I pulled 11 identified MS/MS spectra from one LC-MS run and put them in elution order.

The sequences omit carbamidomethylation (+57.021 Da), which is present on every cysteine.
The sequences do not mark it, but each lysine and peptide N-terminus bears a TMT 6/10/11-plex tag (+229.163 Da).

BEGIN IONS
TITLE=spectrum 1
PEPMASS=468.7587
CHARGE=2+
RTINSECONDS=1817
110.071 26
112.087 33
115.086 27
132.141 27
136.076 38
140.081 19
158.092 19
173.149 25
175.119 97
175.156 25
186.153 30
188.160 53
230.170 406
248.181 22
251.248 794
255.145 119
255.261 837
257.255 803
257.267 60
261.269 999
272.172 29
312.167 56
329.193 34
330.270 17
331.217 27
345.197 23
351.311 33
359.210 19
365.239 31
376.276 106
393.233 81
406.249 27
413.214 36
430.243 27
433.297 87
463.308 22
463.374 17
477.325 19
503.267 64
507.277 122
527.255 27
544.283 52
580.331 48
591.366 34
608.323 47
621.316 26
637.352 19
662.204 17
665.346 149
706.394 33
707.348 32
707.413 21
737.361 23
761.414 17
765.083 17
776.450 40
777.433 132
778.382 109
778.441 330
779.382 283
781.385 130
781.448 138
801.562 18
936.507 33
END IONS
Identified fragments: {"y1 +R": 175.119, "y2 +P": 272.172, "y3 +G": 329.193, "y4 +T": 430.243, "b3 +GGY": 507.277, "b4 +T": 608.323, "b5 +G": 665.346, "y1-NH3": 158.092, "y2-NH3": 255.145, "y3-NH3": 312.167, "y4-NH3": 413.214, "a4": 580.331, "a5": 637.352, "prec": 936.507, "immonium R-NH3": 112.087, "immonium Y": 136.076, "tag ion": 230.170}
Peptide call: GGYTGPR
Chance of being right: 90%
Molecular formula: C38[13C]4H66N11[15N]O12 | Matched intensity: 18% | Observed mass: 935.503 Da | Order not shown by the fragments: G1-Y3

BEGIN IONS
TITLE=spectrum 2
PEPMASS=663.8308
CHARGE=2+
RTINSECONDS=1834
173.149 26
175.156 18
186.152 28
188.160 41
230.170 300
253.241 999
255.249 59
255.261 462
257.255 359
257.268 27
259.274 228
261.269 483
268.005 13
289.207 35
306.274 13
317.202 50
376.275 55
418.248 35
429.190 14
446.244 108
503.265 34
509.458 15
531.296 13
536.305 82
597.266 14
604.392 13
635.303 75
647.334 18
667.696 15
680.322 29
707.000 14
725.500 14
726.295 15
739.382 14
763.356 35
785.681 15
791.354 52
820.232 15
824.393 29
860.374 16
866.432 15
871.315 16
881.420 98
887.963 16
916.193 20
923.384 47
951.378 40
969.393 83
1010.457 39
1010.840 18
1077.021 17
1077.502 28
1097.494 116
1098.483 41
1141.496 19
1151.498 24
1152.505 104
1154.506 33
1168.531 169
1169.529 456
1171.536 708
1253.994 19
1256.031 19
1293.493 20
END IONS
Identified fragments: {"y1 +K": 376.275, "y2 +C": 536.305, "y4 +CQ": 824.393, "y5 +G": 881.420, "y6 +E": 1010.457, "b1 +S": 317.202, "b2 +E": 446.244, "b3 +G": 503.265, "b5 +CQ": 791.354, "b6 +C": 951.378, "y3-NH3": 647.334, "a1": 289.207, "a2": 418.248, "a5": 763.356, "a6": 923.384, "tag ion": 230.170}
Peptide call: SEGCQCK
Chance of being right: 90%
Molecular formula: C47[13C]8H93N13[15N]2O18S2 | Matched intensity: 17% | Observed mass: 1325.647 Da | Order not shown by the fragments: C4-Q5

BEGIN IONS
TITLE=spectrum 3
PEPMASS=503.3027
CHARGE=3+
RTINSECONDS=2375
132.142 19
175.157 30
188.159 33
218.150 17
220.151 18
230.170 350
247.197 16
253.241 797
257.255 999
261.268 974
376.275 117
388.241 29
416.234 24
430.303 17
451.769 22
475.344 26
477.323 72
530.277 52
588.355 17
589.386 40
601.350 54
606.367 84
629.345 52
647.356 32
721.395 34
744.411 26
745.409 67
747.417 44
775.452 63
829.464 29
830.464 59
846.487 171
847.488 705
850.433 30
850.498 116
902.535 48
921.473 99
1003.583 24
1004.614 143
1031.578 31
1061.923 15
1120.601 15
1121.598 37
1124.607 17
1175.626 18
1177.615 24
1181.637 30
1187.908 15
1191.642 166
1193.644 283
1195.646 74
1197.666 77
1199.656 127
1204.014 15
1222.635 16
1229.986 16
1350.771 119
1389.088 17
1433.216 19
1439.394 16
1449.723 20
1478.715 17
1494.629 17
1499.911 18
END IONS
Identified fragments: {"y1 +K": 376.275, "y2 +T": 477.323, "y3 +E": 606.367, "y4 +D": 721.395, "y5 +E": 850.433, "y6 +A": 921.473, "b4": 902.535, "b4²⁺": 451.769, "b5 +E": 1031.578, "y3-H2O": 588.355, "a5": 1003.583, "tag ion": 230.170}
Peptide call: KAEDETK
Chance of being right: 90%
Molecular formula: C57[13C]12H117N12[15N]3O21 | Matched intensity: 14% | Observed mass: 1506.886 Da | Order not shown by the fragments: none

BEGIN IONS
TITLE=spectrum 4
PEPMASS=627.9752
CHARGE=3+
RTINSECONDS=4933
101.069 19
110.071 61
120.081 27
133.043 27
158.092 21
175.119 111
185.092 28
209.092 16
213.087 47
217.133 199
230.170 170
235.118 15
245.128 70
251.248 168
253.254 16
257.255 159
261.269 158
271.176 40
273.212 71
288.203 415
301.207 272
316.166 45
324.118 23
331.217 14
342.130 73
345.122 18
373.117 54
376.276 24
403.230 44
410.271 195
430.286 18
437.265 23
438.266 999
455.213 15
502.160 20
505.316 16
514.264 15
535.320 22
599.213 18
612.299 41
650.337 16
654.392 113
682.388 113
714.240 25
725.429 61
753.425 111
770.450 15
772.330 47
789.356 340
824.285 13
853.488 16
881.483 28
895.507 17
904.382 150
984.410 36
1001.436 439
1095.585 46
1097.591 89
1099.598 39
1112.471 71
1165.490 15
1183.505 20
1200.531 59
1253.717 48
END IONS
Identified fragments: {"y1 +R": 175.119, "y2 +L": 288.203, "y3 +D": 403.230, "y6 +CPE": 789.356, "y7 +D": 904.382, "y8 +P": 1001.436, "y10 +AQ": 1200.531, "b1 +A": 301.207, "b2 +H": 438.266, "b3 +P": 535.320, "b4 +F": 682.388, "b5 +A": 753.425, "b6 +Q": 881.483, "y1-NH3": 158.092, "y2-NH3": 271.176, "y4-H2O": 514.264, "y5-NH3": 612.299, "y6-NH3": 772.330, "y8-NH3": 984.410, "y9-NH3": 1112.471, "y10-NH3": 1183.505, "a1": 273.212, "a2": 410.271, "a4": 654.392, "a5": 725.429, "a6": 853.488, "internal-PD-CO": 185.092, "internal-PD": 213.087, "internal-PF-CO": 217.133, "internal-HP": 235.118, "internal-PF": 245.128, "internal-PFA": 316.166, "internal-PED-H2O": 324.118, "internal-PED": 342.130, "internal-PDC": 373.117, "internal-PEDL": 455.213, "internal-DCPE": 502.160, "internal-PDCPE": 599.213, "internal-PDCPED": 714.240, "immonium H": 110.071, "immonium F": 120.081, "immonium C(cam)": 133.043, "tag ion": 230.170}
Peptide call: AHPFAQPDCPEDLR
Chance of being right: 99%
Molecular formula: C79[13C]4H125N22[15N]O25S | Matched intensity: 83% | Observed mass: 1880.904 Da | Order not shown by the fragments: C9-E11

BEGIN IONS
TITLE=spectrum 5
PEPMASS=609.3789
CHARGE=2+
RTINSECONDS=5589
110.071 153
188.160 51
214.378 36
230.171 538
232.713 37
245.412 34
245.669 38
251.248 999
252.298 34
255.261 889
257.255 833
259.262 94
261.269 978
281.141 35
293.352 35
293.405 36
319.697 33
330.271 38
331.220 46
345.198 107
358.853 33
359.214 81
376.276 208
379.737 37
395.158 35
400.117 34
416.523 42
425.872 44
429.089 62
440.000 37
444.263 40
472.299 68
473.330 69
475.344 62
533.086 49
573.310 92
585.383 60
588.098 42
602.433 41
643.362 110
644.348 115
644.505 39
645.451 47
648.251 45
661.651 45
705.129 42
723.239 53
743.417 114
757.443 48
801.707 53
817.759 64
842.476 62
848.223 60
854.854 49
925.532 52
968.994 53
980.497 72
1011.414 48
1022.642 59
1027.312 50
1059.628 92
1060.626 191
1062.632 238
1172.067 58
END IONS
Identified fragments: {"y1 +K": 376.276, "y2 +V": 475.344, "y4 +AV": 645.451, "b1 +D": 345.198, "b2 +V": 444.263, "b3 +E": 573.310, "b4 +A": 644.348, "b5 +V": 743.417, "b6 +V": 842.476, "tag ion": 230.171}
Peptide call: DVEAVVK
Chance of being right: 90%
Molecular formula: C49[13C]8H98N10[15N]2O16 | Matched intensity: 17% | Observed mass: 1216.743 Da | Order not shown by the fragments: none

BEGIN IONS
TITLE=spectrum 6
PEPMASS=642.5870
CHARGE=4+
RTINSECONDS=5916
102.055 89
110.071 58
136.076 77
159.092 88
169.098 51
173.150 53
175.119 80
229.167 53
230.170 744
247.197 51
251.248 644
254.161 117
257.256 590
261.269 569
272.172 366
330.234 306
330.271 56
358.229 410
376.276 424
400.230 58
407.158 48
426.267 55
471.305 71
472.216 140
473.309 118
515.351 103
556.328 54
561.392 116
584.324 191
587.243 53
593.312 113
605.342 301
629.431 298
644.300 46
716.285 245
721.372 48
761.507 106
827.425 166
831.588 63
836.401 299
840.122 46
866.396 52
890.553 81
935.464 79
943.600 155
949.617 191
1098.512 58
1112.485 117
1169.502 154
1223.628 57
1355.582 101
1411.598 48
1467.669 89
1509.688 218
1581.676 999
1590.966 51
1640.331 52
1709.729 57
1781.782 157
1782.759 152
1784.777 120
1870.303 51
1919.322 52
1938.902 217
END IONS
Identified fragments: {"y1 +K": 376.276, "y3 +PR": 629.431, "b1 +Q": 358.229, "b3 +PE": 584.324, "b5 +WG": 827.425, "b9": 1223.628, "b15": 1938.902, "y2-NH3": 515.351, "y10-H2O²⁺": 721.372, "a1": 330.234, "a3": 556.328, "internal-EDRA": 472.216, "immonium E": 102.055, "immonium W": 159.092, "tag ion": 230.170}
Peptide call: QPEWGPALDEDRAEDPRK
Chance of being right: 90%
Molecular formula: C106[13C]8H177N29[15N]2O36 | Matched intensity: 31% | Observed mass: 2566.319 Da | Order not shown by the fragments: P2-E3, W4-G5, P6-D9, E10-D15, P16-R17

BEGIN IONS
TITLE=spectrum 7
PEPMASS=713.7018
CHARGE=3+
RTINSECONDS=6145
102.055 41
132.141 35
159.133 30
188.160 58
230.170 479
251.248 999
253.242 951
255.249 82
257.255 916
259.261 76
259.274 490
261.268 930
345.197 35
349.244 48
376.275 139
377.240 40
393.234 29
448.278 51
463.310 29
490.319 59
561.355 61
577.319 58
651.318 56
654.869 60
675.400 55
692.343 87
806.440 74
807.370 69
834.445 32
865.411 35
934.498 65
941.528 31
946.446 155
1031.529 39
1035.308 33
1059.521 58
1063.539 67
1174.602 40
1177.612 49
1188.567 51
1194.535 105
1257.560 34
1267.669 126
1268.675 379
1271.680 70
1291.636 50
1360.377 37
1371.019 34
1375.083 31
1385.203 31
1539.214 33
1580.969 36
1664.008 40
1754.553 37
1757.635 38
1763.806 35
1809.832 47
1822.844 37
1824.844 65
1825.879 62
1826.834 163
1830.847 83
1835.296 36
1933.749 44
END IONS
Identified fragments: {"y1 +K": 376.275, "y2 +N": 490.319, "y3 +A": 561.355, "y4 +N": 675.400, "y5 +M": 806.440, "y6 +Q": 934.498, "y7 +E": 1063.539, "b1 +F": 377.240, "b2 +A": 448.278, "b3 +E": 577.319, "b4 +D": 692.343, "b5 +D": 807.370, "b13": 1763.806, "b6-NH3": 946.446, "b7-NH3": 1059.521, "b8-NH3": 1188.567, "a1": 349.244, "immonium E": 102.055, "tag ion": 230.170}
Peptide call: FAEDDRIEQMNANK
Chance of being right: 90%
Molecular formula: C85[13C]8H149N23[15N]2O30S | Matched intensity: 20% | Observed mass: 2138.084 Da | Order not shown by the fragments: R6-I7

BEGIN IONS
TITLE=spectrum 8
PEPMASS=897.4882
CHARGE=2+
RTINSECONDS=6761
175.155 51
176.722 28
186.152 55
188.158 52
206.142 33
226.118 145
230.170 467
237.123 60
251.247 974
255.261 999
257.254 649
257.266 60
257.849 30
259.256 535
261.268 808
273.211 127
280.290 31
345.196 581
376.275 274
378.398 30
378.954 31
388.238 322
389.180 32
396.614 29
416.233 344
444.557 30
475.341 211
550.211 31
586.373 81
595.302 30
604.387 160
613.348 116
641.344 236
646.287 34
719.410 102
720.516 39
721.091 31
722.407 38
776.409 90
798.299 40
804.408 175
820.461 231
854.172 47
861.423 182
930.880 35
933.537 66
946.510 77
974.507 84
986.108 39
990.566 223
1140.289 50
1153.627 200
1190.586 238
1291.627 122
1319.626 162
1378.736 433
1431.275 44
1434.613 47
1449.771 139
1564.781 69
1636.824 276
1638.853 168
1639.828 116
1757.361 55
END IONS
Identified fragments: {"y1 +K": 376.275, "y2 +V": 475.341, "y3 +E": 604.387, "y4 +D": 719.410, "y5 +T": 820.461, "y6 +L": 933.537, "y7 +G": 990.566, "y8 +Y": 1153.627, "y10 +PQ": 1378.736, "y11 +A": 1449.771, "b1 +D": 345.196, "b2 +A": 416.233, "b4 +PQ": 641.344, "b5 +Y": 804.408, "b6 +G": 861.423, "b7 +L": 974.507, "b9 +TD": 1190.586, "b10 +E": 1319.626, "y3-H2O": 586.373, "a2": 388.238, "a4": 613.348, "a5": 776.409, "a10": 1291.627, "internal-PQY": 389.180, "tag ion": 230.170}
Peptide call: DAPQYGLTDEVK
Chance of being right: 99%
Molecular formula: C74[13C]8H130N16[15N]2O26 | Matched intensity: 47% | Observed mass: 1792.962 Da | Order not shown by the fragments: P3-Q4

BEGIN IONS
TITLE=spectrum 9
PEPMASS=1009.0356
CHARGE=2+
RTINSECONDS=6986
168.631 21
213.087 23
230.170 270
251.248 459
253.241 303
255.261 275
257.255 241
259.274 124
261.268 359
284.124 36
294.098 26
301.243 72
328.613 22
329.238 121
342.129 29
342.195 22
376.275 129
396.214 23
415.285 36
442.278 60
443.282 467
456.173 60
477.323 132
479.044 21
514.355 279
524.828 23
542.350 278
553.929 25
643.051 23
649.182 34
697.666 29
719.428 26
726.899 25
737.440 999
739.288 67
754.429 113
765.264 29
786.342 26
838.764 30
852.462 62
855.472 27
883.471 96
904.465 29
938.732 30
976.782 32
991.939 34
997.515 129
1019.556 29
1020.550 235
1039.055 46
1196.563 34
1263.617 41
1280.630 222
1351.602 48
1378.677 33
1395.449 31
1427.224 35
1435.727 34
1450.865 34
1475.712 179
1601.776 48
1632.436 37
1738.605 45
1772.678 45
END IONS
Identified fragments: {"y1 +K": 376.275, "y2 +T": 477.323, "y4 +PY": 737.440, "y5 +D": 852.462, "y7 +PA": 1020.550, "y10 +DEN": 1378.677, "y11 +P": 1475.712, "b1 +V": 329.238, "b2 +N": 443.282, "b3 +V": 542.350, "b5 +PD": 754.429, "b6 +E": 883.471, "b7 +N": 997.515, "b10 +PAD": 1280.630, "y4-H2O": 719.428, "a1": 301.243, "a2": 415.285, "a3": 514.355, "a6": 855.472, "internal-PD": 213.087, "internal-PAD": 284.124, "internal-PDE": 342.129, "internal-PDEN": 456.173, "tag ion": 230.170}
Peptide call: VNVPDENPADPYTK
Chance of being right: 99%
Molecular formula: C84[13C]8H143N19[15N]2O29 | Matched intensity: 58% | Observed mass: 2016.057 Da | Order not shown by the fragments: P8-A9, P11-Y12

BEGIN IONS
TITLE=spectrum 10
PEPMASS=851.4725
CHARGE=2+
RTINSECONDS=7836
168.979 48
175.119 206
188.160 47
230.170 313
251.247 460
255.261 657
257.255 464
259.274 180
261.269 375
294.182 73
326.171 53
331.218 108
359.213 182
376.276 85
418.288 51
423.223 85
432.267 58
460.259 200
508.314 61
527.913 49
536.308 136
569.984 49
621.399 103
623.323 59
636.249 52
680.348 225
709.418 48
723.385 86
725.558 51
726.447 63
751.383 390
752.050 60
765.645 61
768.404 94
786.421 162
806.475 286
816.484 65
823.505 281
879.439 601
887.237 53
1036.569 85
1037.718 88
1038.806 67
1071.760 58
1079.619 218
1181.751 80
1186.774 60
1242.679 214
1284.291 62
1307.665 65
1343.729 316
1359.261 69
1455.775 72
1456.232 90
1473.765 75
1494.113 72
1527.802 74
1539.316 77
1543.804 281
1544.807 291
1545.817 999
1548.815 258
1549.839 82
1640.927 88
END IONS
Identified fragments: {"y1 +R": 175.119, "y6": 726.447, "y7 +P": 823.505, "y10 +GAQ": 1079.619, "y11 +Y": 1242.679, "y12 +T": 1343.729, "b1 +E": 359.213, "b2 +T": 460.259, "b3 +Y": 623.323, "b4 +G": 680.348, "b5 +A": 751.383, "b6 +Q": 879.439, "y6-NH3": 709.418, "y7-NH3": 806.475, "a1": 331.218, "a2": 432.267, "a5": 723.385, "internal-PPV": 294.182, "internal-PVE": 326.171, "internal-PPVE": 423.223, "internal-PPVEL": 536.308, "tag ion": 230.170}
Peptide call: ETYGAQPPVELLR
Chance of being right: 99%
Molecular formula: C74[13C]4H125N18[15N]O23 | Matched intensity: 40% | Observed mass: 1700.930 Da | Order not shown by the fragments: P8-L12

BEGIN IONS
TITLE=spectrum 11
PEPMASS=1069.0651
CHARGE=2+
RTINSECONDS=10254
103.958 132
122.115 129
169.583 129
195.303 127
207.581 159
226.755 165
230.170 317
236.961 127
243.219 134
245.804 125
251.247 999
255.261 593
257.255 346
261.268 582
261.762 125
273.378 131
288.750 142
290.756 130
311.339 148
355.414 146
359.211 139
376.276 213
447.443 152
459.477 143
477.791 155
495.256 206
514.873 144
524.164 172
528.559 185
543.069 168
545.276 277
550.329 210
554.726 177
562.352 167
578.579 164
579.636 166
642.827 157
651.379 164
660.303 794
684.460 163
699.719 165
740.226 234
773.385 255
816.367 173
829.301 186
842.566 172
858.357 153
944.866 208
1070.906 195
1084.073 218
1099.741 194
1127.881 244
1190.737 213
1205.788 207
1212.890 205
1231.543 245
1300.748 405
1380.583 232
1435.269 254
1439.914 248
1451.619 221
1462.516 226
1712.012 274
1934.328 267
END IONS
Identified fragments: {"y1 +K": 376.276, "y2 +W": 562.352, "b1 +E": 359.211, "b3 +AD": 545.276, "b4 +D": 660.303, "b5 +I": 773.385, "tag ion": 230.170}
Peptide call: EADDIGPTAELAYWK
Chance of being right: 90%
Molecular formula: C92[13C]8H151N19[15N]2O30 | Matched intensity: 15% | Observed mass: 2136.116 Da | Order not shown by the fragments: A2-D3, G6-Y13

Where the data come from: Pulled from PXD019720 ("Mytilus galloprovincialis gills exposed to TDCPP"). Source organism: Mytilus galloprovincialis. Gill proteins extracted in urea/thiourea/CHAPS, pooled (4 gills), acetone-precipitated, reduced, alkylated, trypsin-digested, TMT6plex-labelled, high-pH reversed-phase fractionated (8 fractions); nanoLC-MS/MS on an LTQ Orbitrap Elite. Recorded for this sample: run type: fraction series; material: gills; mixed conditions: control, solvent control (acetone) and TDCPP 10 µg/L at 7 and 28 days; extract: high pH reversed-phase peptide fraction; fraction: fraction 3. Peptides were produced with trypsin as the protease. Instrument for these spectra: LTQ Orbitrap Elite.